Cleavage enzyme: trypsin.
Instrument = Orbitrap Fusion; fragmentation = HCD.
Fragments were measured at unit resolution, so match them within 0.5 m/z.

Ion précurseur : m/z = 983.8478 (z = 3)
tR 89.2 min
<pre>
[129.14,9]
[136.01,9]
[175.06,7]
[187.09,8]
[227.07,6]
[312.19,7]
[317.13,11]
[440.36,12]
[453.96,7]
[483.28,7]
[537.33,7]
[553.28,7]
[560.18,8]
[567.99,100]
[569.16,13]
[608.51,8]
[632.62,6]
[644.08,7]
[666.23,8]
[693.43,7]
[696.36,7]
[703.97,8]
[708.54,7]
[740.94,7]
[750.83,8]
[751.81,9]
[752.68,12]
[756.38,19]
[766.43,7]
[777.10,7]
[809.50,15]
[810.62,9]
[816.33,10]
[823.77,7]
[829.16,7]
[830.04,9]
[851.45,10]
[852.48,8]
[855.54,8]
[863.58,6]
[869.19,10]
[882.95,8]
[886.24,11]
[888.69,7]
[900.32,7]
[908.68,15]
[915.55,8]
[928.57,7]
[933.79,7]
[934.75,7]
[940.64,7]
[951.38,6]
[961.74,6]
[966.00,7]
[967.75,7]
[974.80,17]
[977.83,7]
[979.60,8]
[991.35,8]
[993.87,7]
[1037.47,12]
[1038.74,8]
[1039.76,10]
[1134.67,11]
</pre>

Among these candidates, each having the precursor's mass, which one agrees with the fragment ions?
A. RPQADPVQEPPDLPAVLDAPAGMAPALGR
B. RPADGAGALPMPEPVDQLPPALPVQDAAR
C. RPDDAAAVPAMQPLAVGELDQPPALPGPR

Candidate B, RPADGAGALPMPEPVDQLPPALPVQDAAR.

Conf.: 99%
Matched peaks:
* 129.14 = a1+
* 175.06 = y1+
* 317.13 = y3+
* 440.36 = b4+
* 560.18 = y5+
* 567.99 = b12++ or y11++
* 696.36 = b8+
* 756.38 = y7+
* 809.50 = b9+
* 810.62 = b9+ isotope
* 851.45 = y8-H2O+
* 908.68 = y17++ or b18++
* 940.64 = y9+
* 1037.47 = y10+ or b11+
* 1134.67 = y11+ or b12+